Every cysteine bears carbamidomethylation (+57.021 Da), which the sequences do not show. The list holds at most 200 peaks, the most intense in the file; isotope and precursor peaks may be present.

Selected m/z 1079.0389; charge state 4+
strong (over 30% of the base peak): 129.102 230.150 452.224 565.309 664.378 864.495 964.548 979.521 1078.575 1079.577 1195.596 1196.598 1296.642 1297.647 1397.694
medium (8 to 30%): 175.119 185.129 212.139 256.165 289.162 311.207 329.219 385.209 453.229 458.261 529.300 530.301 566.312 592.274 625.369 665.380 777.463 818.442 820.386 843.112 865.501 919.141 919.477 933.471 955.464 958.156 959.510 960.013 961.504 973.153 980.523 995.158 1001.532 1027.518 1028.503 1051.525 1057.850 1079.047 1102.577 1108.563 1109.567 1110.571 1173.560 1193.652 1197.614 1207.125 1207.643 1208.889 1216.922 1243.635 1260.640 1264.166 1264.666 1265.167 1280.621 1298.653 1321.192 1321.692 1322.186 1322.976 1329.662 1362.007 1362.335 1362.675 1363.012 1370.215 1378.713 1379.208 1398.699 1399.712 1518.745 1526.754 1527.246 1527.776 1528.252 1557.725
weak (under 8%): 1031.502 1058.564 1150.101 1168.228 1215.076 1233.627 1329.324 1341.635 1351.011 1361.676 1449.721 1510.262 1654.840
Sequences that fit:
* TKVEATKNETSAPFKERPTPSLNNNCTTSEDSLVLYNR selected as M+1 (very likely, 90%)
Modified residues: only the fixed ones | Chemical formula: C182H295N53O66S | Monoisotopic mass: 4311.1077 Da | Intensity explained: 64% | Bond coverage: 24 of 37 | Species: Homo sapiens | Measured neutral mass: 4312.126 Da (M+1 peak)
Ions assigned: 175.12 -> y1 | 289.16 -> y2 | 452.22 -> y3 | 565.31 -> y4 | 664.38 -> y5 | 777.46 -> y6 | 864.50 -> y7 | 979.52 -> y8 | 1108.56 -> y9 | 1195.60 -> y10 | 1296.64 -> y11 | 1397.69 -> y12 | 1557.73 -> y13 | 1526.75 -> y26²⁺ | 1361.68 -> y36³⁺ | 230.15 -> b2 | 329.22 -> b3 | 458.26 -> b4 | 529.30 -> b5 | 1001.53 -> b9 | 1102.58 -> b10 | 1260.64 -> b12 | 959.51 -> b17²⁺ | 1058.56 -> b19²⁺ | 1264.17 -> b23²⁺ | 843.11 -> b23³⁺ | 1321.19 -> b24²⁺ | 919.14 -> b25³⁺ | 1216.92 -> b33³⁺ | 961.50 -> y8-H2O | 212.14 -> b2-H2O | 311.21 -> b3-H2O | 1449.72 -> b26-NH3²⁺ | 453.23 -> y3 iso1 | 530.30 -> b5 iso1 | 566.31 -> y4 iso1 | 665.38 -> y5 iso1 | 865.50 -> y7 iso1 | 919.48 -> b25³⁺ iso1 | 960.01 -> b17²⁺ iso1 | 980.52 -> y8 iso1 | 1109.57 -> y9 iso1 | 1110.57 -> y9 iso2 | 1196.60 -> y10 iso1 | 1264.67 -> b23²⁺ iso1 | 1265.17 -> b23²⁺ iso2 | 1297.65 -> y11 iso1 | 1298.65 -> y11 iso2 | 1321.69 -> b24²⁺ iso1 | 1322.19 -> b24²⁺ iso2 | 1362.01 -> y36³⁺ iso1 | 1362.34 -> y36³⁺ iso2 | 1362.68 -> y36³⁺ iso3 | 1398.70 -> y12 iso1 | 1399.71 -> y12 iso2 | 1527.25 -> y26²⁺ iso1

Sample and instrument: The sample derives from Homo sapiens. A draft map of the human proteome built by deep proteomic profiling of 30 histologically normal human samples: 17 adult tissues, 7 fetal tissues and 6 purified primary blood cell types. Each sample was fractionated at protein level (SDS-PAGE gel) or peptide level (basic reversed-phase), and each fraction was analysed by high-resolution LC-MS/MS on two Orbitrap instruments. Recorded for this sample: clinical group: histologically normal; time: fetal; material: ovary; extract: basic reversed-phase peptide fractionation; method: basic reversed-phase fractionation, LTQ Orbitrap Elite; fraction: 05. Digestion: trypsin. Fragmentation was done with HCD.